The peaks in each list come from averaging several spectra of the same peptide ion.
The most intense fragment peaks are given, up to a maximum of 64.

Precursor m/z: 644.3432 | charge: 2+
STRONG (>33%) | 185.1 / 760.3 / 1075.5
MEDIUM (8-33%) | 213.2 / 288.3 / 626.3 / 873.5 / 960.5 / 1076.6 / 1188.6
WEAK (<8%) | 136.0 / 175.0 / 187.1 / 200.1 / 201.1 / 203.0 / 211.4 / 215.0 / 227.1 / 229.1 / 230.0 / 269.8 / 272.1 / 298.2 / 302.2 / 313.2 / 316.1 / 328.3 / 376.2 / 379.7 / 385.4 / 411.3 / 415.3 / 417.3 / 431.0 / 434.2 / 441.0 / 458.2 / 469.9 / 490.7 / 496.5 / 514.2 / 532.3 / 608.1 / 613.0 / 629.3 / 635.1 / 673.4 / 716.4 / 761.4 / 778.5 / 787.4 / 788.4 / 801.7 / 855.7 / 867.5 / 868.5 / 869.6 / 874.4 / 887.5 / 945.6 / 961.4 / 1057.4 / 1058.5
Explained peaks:
| m/z | ion |
|---|---|
| 185.1 | a_2 |
| 213.2 | b_2 |
| 288.3 | y_2 |
| 328.3 | b_3 |
| 415.3 | b_4 |
| 417.3 | y_3 |
| 514.2 | y_4-H2O |
| 532.3 | y_4 |
| 626.3 | b_6-NH3 |
| 760.3 | y_6 |
| 761.4 | y_6 isotope |
| 873.5 | y_7 |
| 874.4 | y_7 isotope |
| 960.5 | y_8 |
| 961.4 | y_8 isotope |
| 1075.5 | y_9 |
| 1076.6 | y_9 isotope |
| 1188.6 | y_10 |
Sequences that fit:
* VIDSLDIDEIR | high
Intensity explained: 66%
Stretches of unproven order: D6-I7, I10-R11

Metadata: organism=Escherichia coli. Fragmented using HCD. Fragment m/z values are accurate only to about 0.5.